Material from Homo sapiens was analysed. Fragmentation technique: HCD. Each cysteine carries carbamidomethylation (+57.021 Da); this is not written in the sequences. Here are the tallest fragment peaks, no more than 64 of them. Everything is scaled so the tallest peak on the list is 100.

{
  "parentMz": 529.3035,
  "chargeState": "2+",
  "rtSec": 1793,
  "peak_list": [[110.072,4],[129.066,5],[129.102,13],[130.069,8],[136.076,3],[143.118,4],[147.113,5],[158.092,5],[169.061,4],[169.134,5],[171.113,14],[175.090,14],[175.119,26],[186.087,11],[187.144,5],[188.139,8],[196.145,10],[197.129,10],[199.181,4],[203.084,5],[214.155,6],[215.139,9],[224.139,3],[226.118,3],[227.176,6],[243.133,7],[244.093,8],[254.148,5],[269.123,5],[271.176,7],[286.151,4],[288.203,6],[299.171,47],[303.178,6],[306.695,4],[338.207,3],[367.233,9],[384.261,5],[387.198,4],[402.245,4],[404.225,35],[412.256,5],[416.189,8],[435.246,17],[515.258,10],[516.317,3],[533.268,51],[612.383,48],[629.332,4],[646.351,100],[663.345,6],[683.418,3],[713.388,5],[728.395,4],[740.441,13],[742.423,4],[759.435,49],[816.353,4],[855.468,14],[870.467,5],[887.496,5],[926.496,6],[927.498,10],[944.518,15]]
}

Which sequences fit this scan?
  LGQILETQR - almost certain

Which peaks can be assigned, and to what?
a2 143.118; y1-NH3 158.092; b2 171.113; y1 175.119; int GQ 186.087; int IL-CO 199.181; int LE-CO 215.139; int IL 227.176; int LE 243.133; a3 271.176; y2-NH3 286.151; b3 299.171; y2 303.178; a4 384.261; y3-NH3 387.198; y3 404.225; b4 412.256; y7-H2O²⁺ 435.246; y4-H2O 515.258; y4 533.268; y5 646.351; y6 759.435; y7-NH3 870.467; y7 887.496; y8-NH3 927.498; y8 944.518

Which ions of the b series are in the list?
b2, b3 and b4.